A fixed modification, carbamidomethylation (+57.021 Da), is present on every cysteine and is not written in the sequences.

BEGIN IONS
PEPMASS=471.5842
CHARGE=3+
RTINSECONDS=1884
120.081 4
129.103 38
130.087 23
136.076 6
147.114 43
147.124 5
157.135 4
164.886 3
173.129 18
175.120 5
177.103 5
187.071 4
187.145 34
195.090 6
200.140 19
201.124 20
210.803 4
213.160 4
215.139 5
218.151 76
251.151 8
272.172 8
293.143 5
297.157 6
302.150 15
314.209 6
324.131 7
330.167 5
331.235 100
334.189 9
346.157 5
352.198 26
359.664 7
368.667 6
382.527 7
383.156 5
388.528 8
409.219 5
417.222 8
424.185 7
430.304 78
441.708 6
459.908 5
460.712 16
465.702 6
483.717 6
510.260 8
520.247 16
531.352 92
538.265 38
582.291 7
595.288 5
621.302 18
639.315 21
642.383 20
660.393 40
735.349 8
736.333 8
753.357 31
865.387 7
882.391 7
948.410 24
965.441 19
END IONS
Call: TLHGETNETVLAK
How sure: 99%
Modified residues: none
Molecular formula: C60H101N17O22
Calculated monoisotopic mass: 1411.7307 Da
Mass error: +0.0 ppm
Matched intensity: 80%
Bond coverage: 11 of 12
Precursor neutral mass: 1411.731 Da
Ion assignments: 129.10: y1-18; 130.09: y1-17; 147.11: y1; 187.07: GE internal; 187.15: a2; 195.09: HG internal; 200.14: y2-18; 201.12: y2-17; 213.16: VL internal; 215.14: b2; 218.15: y2; 251.15: LH internal; 314.21: y3-17; 324.13: HGE internal; 330.17: ETV internal; 331.24: y3; 334.19: b3-18; 352.20: b3; 368.67: b7-17(2+); 409.22: b4; 430.30: y4; 441.71: b8(2+); 483.72: b9-17(2+); 520.25: b5-18; 531.35: y5; 538.27: b5; 621.30: b6-18; 639.32: b6; 642.38: y6-18; 660.39: y6; 735.35: b7-18; 736.33: b7-17; 753.36: b7; 882.39: b8; 965.44: b9-18

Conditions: Digestion enzyme: trypsin. The peptide ions were fragmented by HCD; the mass spectrometer was Q Exactive.